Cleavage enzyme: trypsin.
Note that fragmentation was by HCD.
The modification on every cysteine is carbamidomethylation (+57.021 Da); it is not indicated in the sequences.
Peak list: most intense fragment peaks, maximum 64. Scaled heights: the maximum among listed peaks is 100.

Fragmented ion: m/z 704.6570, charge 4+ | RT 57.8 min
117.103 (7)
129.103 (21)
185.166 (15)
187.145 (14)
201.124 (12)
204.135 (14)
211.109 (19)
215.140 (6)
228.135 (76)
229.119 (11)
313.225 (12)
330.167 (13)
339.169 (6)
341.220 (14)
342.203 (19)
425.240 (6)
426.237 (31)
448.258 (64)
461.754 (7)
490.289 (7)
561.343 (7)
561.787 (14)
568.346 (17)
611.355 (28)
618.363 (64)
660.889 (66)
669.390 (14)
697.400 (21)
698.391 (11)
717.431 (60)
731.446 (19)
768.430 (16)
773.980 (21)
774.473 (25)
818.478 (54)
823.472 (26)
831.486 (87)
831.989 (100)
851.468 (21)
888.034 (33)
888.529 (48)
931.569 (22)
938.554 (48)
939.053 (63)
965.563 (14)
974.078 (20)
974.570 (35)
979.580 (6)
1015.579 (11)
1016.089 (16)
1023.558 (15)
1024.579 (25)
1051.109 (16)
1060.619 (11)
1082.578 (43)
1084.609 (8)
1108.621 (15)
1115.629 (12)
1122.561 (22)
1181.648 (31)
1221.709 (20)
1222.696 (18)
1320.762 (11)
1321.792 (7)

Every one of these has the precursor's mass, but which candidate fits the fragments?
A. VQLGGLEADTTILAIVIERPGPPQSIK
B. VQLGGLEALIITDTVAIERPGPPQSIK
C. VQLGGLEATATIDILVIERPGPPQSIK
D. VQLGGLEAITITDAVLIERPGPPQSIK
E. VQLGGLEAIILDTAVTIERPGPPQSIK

(C)

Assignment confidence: 0.99
Matched peaks: 129.103 = y1-H2O, 187.145 = int(TI-CO), 201.124 = int(SI), 211.109 = b2-NH3, 215.140 = int(TI), 228.135 = b2, 229.119 = int(ID), 313.225 = a3, 330.167 = int(TID), 341.220 = b3, 342.203 = int(IDI), 426.237 = int(PQSI), 490.289 = y9++, 568.346 = b6, 611.355 = y11++, 660.889 = y12++, 669.390 = y6, 697.400 = b7, 717.431 = y13++, 768.430 = b8, 773.980 = y14++, 823.472 = y8, 831.486 = y15++, 831.989 = y15++ isotope, 851.468 = b9-H2O, 888.034 = y16++, 888.529 = y16++ isotope, 938.554 = y17++, 939.053 = y17++ isotope, 965.563 = y18-NH3++, 974.078 = y18++, 979.580 = y9, 1015.579 = y19-H2O++, 1016.089 = y19-NH3++, 1023.558 = b11-H2O, 1024.579 = y19++, 1051.109 = y20-H2O++, 1108.621 = y10, 1115.629 = y21-H2O++, 1221.709 = y11, 1320.762 = y12